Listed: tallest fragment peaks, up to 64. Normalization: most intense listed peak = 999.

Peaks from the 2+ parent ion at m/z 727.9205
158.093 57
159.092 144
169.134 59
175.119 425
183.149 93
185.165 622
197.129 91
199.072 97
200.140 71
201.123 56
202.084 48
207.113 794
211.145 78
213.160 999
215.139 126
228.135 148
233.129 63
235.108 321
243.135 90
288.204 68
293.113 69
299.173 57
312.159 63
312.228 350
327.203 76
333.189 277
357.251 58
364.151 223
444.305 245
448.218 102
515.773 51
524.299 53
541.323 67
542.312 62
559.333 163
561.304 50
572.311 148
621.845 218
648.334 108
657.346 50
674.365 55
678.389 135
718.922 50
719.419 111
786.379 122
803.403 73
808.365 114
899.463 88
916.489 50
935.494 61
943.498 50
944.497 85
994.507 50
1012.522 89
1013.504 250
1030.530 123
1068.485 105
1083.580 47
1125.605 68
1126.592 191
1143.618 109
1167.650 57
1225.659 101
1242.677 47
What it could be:
1. VLVINIEDDRIR	very strong
PTMs: none | Calculated mass: 1453.8253 Da | Precursor mass error: +0.8 ppm | Explained intensity: 61% | Bonds covered: 11 of 11 | Neutral mass: 1453.826 Da | Stretches of unproven order: none
Fragment annotation: 175.12 is y1 +R, 288.20 is y2 +I, 444.31 is y3 +R, 559.33 is y4 +D, 674.37 is y5 +D, 803.40 is y6 +E, 916.49 is y7 +I, 1030.53 is y8 +N, 515.77 is y8^2, 1143.62 is y9 +I, 572.31 is y9^2, 1242.68 is y10 +V, 621.85 is y10^2, 678.39 is y11^2 +L, 213.16 is b2 +VL, 312.23 is b3 +V, 1167.65 is b10, 158.09 is y1-NH3, 541.32 is y4-H2O, 786.38 is y6-NH3, 899.46 is y7-NH3, 1012.52 is y8-H2O, 1013.50 is y8-NH3, 1125.61 is y9-H2O, 1126.59 is y9-NH3, 1225.66 is y10-NH3, 994.51 is b9-NH3, 185.17 is a2, 718.92 is parent-H2O^2, 200.14 is int IN-CO, 215.14 is int IE-CO, 228.14 is int IN, 243.14 is int IE, 327.20 is int VIN

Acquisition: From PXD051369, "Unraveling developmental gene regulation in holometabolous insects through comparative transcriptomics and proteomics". Material from Bombyx mori was analysed. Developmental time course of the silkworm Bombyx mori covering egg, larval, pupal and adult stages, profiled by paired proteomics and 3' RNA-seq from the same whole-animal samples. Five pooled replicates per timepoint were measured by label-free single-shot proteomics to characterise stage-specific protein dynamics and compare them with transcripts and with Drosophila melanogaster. Experimental condition: material: whole animal; time: egg, freshly laid (white); stage: egg. Protein cleavage by trypsin. Data were collected with HCD fragmentation on Orbitrap Exploris 480.